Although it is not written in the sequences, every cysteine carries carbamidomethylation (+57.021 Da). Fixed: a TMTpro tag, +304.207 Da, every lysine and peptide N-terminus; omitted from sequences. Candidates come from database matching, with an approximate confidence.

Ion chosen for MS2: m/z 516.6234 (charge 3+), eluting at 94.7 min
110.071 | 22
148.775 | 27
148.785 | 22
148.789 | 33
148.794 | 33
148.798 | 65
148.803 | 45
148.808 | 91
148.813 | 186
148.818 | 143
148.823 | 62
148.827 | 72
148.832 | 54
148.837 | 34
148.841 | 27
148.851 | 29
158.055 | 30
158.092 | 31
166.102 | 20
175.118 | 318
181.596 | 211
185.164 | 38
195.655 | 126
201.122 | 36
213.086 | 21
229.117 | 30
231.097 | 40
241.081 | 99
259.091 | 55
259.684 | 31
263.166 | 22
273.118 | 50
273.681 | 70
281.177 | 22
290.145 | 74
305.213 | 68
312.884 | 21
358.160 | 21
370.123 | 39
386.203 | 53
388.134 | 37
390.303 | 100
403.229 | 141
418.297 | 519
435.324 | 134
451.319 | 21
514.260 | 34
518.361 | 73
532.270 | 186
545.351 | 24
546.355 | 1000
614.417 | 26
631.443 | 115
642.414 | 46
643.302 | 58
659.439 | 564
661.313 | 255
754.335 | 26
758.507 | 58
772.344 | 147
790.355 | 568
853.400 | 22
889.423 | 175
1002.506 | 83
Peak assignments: 175.118 -> y1, 290.145 -> y2, 403.229 -> y3, 532.270 -> y4, 661.313 -> y5, 790.355 -> y6, 889.423 -> y7, 1002.506 -> y8, 418.297 -> b1, 546.355 -> b2, 659.439 -> b3, 758.507 -> b4, 158.092 -> y1-NH3, 273.118 -> y2-NH3, 386.203 -> y3-NH3, 514.260 -> y4-H2O, 643.302 -> y5-H2O, 772.344 -> y6-H2O, 642.414 -> b3-NH3, 390.303 -> a1, 518.361 -> a2, 631.443 -> a3, 201.122 -> VE-CO internal, 229.117 -> VE internal, 231.097 -> EE-CO internal, 241.081 -> EE-H2O internal, 259.091 -> EE internal, 358.160 -> VEE internal, 370.123 -> EEE-H2O internal, 388.134 -> EEE internal, 305.213 -> tag ion
What it could be:
- IQLVEEELDR [0.99]
Modifications: only the fixed ones; Theoretical neutral mass: 1546.8527 Da; Share of listed intensity explained: 74%; Bond coverage: 9 of 9; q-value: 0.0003; Measured neutral mass: 1546.848 Da; Residues whose order the peaks leave open: none

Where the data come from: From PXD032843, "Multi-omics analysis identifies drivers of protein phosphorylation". Organism of origin: Mus musculus. Recorded for this sample: strain: Collaborative Cross strains (mixed in multiplex); material: heart; treatment: fasted 6 hours; extract: Fe-NTA phosphopeptide enrichment; multiplexed samples: male and female mice of 58 Collaborative Cross strains plus pooled reference. Digest: trypsin. These are HCD spectra.